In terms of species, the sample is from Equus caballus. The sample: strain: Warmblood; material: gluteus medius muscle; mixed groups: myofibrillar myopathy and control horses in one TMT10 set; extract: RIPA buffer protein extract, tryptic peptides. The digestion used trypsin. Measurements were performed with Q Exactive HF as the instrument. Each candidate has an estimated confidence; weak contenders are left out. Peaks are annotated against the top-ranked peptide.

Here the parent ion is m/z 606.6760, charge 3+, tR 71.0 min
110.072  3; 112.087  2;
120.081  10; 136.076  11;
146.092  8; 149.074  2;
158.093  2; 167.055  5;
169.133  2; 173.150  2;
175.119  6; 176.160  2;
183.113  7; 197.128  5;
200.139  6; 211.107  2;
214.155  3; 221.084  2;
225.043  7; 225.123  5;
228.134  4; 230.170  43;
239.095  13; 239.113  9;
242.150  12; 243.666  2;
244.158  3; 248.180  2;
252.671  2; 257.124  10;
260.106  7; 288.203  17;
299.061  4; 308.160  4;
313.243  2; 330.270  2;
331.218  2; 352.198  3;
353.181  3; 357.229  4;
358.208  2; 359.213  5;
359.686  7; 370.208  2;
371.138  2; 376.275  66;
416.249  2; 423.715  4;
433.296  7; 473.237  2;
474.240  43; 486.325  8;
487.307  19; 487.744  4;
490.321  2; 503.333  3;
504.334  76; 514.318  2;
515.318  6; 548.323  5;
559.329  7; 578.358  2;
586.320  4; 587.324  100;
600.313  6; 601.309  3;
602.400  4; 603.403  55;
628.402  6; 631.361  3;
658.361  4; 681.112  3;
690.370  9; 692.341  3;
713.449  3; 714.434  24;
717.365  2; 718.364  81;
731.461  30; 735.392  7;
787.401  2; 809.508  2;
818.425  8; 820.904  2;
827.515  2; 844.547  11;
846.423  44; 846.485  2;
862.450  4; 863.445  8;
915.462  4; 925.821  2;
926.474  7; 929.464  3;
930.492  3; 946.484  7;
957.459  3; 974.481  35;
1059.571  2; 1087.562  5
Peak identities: internal QV-CO at 200.14 | internal QL-CO at 214.16 | internal QV at 228.13 | intact tag at 230.17 | internal QL at 242.15 | y2-NH3^2+ at 244.16 | y2^2+ at 252.67 | internal QQ at 257.12 | internal MQ at 260.11 | a1 at 331.22 | b1 at 359.21 | internal QQL at 370.21 | y1 at 376.28 | b2 at 474.24 | y2-H2O at 486.33 | y2-NH3 at 487.31 | y2 at 504.33 | a3 at 559.33 | b3 at 587.32 | y3 at 603.40 | a4 at 690.37 | y4-H2O at 713.45 | y4-NH3 at 714.43 | b4 at 718.36 | y4 at 731.46 | a5 at 818.43 | y5-NH3 at 827.52 | y5 at 844.55 | b5 at 846.42 | a6 at 946.48 | b6-NH3 at 957.46 | b6 at 974.48 | a7 at 1059.57 | b7 at 1087.56
Best hit: (+229.16)-EDLMQQLQVQK(+229.16) (confident, 99%)
Mods: a TMT 6/10/11-plex tag on the N-terminus and a TMT 6/10/11-plex tag on K11
Precursor error: -3.3 ppm
Matched intensity: 72%
Backbone bonds with an ion: 10 of 10
Species: Equus caballus
Observed mass: 1817.006 Da